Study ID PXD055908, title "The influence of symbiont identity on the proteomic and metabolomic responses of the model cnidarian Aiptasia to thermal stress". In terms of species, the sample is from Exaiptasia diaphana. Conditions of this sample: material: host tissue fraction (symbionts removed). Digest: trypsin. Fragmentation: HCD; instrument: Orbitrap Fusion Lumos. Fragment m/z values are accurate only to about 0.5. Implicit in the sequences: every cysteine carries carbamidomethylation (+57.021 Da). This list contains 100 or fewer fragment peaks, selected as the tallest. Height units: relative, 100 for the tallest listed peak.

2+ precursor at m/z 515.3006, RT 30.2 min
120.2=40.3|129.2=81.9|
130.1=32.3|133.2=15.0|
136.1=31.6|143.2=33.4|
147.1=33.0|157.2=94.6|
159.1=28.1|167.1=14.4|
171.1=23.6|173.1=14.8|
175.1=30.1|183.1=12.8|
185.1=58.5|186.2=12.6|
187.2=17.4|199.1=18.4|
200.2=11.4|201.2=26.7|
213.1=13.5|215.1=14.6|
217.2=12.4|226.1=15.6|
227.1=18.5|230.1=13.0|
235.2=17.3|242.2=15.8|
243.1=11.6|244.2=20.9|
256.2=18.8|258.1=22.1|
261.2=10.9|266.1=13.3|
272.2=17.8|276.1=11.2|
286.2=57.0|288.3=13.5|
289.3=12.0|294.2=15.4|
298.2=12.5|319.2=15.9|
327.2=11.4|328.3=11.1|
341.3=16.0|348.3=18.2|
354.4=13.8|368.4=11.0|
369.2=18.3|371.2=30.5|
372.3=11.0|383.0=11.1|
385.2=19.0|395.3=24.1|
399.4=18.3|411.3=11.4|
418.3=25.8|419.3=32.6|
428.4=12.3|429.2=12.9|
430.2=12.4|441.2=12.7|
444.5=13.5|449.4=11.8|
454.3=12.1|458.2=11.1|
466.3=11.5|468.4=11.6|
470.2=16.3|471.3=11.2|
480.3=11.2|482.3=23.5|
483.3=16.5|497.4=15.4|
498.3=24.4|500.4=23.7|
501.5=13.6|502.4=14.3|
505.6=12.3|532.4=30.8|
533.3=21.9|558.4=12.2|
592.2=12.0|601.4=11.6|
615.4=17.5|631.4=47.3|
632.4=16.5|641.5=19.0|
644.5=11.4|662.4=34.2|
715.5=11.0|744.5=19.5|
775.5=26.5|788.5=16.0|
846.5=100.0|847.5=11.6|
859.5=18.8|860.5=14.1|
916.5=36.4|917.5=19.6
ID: LGDIVIASNK
Match confidence: 0.99
Close rivals: none found
Molecular formula: C45H80N12O15 | Explained intensity: 28% | Backbone bonds with an ion: 9 of 9 | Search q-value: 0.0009 | Protein: C-1-tetrahydrofolate synthase, cytoplasmic (A0A913XLH5) | Protein's organism: Exaiptasia diaphana | Stretches of unproven order: none
Peak labels:
  129.2 y1-H2O
  143.2 a2
  147.1 y1
  171.1 b2
  244.2 y2-NH3
  258.1 a3
  261.2 y2
  286.2 b3
  348.3 y3
  371.2 a4
  399.4 b4
  419.3 y4
  498.3 b5
  532.4 y5
  631.4 y6
  632.4 y6 M+1
  744.5 y7
  859.5 y8
  916.5 y9
  917.5 y9 M+1